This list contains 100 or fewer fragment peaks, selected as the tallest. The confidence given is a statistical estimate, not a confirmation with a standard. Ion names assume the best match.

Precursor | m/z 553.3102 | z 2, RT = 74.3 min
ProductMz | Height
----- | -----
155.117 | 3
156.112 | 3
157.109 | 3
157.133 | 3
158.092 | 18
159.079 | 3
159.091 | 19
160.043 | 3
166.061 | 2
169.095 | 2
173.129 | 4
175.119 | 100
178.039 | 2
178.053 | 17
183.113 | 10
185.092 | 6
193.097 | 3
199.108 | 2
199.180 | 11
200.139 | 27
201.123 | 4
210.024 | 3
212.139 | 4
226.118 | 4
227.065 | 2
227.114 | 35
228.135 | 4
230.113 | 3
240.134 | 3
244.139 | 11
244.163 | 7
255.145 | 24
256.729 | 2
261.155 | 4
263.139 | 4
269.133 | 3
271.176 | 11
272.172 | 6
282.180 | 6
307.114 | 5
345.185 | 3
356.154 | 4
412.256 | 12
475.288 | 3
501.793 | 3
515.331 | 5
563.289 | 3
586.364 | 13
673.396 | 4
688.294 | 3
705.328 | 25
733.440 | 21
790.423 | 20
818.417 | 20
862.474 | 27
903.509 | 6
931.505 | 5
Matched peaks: 175.119 [y1]; 515.331 [y4]; 586.364 [y5]; 733.440 [y6]; 862.474 [y7]; 244.139 [b2]; 705.328 [b6]; 818.417 [b7]; 931.505 [b8]; 157.109 [y1-H2O]; 158.092 [y1-NH3]; 271.176 [y2-NH3]; 227.114 [b2-NH3]; 356.154 [b3-NH3]; 688.294 [b6-NH3]; 345.185 [a3]; 790.423 [a7]; 903.509 [a8]; 200.139 [internal NL-CO]; 228.135 [internal NL]; 412.256 [internal ANLI]
What it could be:
1. SREFANLIR, probability 99%
Mods: none | Calculated monoisotopic mass: 1104.6040 Da | Error: +1.7 ppm | Share of listed intensity explained: 67% | Bonds covered: 7 of 8 | Order taken from the database: S1-R2

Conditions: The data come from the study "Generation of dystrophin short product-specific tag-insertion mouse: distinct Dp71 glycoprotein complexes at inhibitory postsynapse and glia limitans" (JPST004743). Species sampled: Mus musculus. Protease: trypsin. Spectra were recorded on Q Exactive using HCD fragmentation.